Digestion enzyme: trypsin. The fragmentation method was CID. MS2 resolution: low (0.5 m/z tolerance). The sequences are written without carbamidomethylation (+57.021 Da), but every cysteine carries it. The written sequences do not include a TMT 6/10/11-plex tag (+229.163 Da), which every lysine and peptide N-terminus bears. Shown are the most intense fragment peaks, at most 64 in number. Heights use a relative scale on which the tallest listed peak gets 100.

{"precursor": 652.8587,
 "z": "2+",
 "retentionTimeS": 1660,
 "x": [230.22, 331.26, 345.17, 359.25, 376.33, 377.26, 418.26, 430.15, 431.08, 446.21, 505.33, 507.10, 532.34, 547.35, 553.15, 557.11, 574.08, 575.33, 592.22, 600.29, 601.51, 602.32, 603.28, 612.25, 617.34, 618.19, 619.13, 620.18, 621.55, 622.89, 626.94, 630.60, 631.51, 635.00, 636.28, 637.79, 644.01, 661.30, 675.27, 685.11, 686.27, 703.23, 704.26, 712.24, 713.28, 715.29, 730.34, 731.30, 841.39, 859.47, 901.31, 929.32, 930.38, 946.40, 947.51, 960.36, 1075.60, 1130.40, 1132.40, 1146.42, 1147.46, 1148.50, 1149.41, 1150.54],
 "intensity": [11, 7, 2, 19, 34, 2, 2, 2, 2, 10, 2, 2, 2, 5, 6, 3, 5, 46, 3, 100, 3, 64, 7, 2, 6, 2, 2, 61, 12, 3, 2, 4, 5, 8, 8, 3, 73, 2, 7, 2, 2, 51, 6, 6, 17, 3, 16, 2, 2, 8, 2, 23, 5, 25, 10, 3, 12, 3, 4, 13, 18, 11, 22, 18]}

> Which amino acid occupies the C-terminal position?
Lysine, written K.

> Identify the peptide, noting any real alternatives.
ESEQPEK (confidence 99%)

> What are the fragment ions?
331.26 → a1
359.25 → b1
376.33 → y1
377.26 → y1 isotope
418.26 → a2
446.21 → b2
505.33 → y2
547.35 → a3
557.11 → b3-18
575.33 → b3
602.32 → y3
603.28 → y3 isotope
644.01 → parent-18^2
675.27 → a4
703.23 → b4
704.26 → b4 isotope
712.24 → y4-18
713.28 → y4-17
730.34 → y4
731.30 → y4 isotope
841.39 → y5-18
859.47 → y5
901.31 → a6
929.32 → b6
930.38 → b6 isotope
946.40 → y6
947.51 → y6 isotope

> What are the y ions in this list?
y1, y2, y3, y4, y5 and y6.

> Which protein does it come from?
E3 ubiquitin-protein ligase RBBP6 (Rbbp6, P97868), residues 1367 to 1373.